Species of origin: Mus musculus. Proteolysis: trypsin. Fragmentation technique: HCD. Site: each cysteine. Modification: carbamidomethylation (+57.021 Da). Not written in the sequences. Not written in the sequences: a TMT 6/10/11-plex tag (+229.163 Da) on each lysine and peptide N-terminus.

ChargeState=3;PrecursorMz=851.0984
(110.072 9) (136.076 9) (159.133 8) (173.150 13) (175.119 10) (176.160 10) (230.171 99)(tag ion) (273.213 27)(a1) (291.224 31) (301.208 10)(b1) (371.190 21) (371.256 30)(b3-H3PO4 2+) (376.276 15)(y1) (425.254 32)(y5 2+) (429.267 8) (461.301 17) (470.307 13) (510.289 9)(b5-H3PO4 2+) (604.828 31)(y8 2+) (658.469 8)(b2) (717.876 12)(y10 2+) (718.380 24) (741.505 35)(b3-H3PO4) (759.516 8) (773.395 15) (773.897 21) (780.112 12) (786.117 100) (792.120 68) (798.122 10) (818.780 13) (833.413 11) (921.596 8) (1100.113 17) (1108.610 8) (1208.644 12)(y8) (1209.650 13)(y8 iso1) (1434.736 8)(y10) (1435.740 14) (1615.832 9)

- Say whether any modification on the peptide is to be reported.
  Yes, record phosphorylation on T3 and phosphorylation on T5.

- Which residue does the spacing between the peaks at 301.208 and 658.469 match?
  Subtraction gives 357.261, which matches the residue mass of lysine (K) with a TMT 6/10/11-plex tag (357.258).

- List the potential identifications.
  AKT[Phospho]PT[Phospho]PEPFDSETRK
Confidence in the match: 99%

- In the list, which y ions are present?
  y1, y5, y8 and y10.

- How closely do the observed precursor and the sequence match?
  Calculated m/z 851.0986 implies an error of -0.3 ppm.

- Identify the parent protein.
  Nuclear receptor-binding protein 2 (Nrbp2, Q91V36), residues 405 to 419.